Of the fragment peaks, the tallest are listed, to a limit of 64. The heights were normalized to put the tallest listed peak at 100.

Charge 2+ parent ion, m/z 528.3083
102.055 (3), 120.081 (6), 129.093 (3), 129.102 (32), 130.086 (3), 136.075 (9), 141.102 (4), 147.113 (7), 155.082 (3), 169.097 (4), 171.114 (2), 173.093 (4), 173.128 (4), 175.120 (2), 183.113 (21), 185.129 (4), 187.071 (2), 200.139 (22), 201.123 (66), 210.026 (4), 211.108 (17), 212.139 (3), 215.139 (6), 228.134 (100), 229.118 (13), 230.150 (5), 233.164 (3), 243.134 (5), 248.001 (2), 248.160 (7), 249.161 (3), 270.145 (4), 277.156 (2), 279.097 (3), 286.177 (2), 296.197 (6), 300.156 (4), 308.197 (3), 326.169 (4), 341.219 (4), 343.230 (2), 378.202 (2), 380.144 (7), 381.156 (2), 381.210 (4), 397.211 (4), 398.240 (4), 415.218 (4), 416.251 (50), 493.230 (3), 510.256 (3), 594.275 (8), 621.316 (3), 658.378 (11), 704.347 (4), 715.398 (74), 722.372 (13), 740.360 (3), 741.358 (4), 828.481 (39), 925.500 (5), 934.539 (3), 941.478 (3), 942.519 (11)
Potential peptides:
  LNIGELPATK | 99%
Mods: none | Formula: C47H82N12O15 | Calculated mass: 1054.6023 Da | Cleavages seen: 7 of 9
Annotated peaks: b2 at 228.13 | y7 at 715.40 | y4 at 416.25 | y8 at 828.48 | y1-H2O at 129.10 | a2 at 200.14 | b2-NH3 at 211.11 | y9 at 942.52 | y6 at 658.38 | y1 at 147.11 | y2 at 248.16 | internal EL-CO at 215.14 | internal EL at 243.13 | y2-H2O at 230.15 | y9-NH3 at 925.50 | internal GELP at 397.21 | internal IGE at 300.16 | b4 at 398.24 | internal PAT at 270.15 | b4-NH3 at 381.21 | internal AT at 173.09 | internal PA-CO at 141.10 | b3 at 341.22 | internal PA at 169.10 | Imm-E at 102.06 | internal AT-H2O at 155.08 | y1-NH3 at 130.09 | b5-NH3 at 510.26 | internal GE at 187.07 | internal IG at 171.11

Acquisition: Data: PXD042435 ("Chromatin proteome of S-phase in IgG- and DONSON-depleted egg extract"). Origin (species): Xenopus laevis. Sample conditions: material: egg extract replicating chromatin; fraction: band 09. Cleaved with trypsin. Instrument = Orbitrap Fusion Lumos.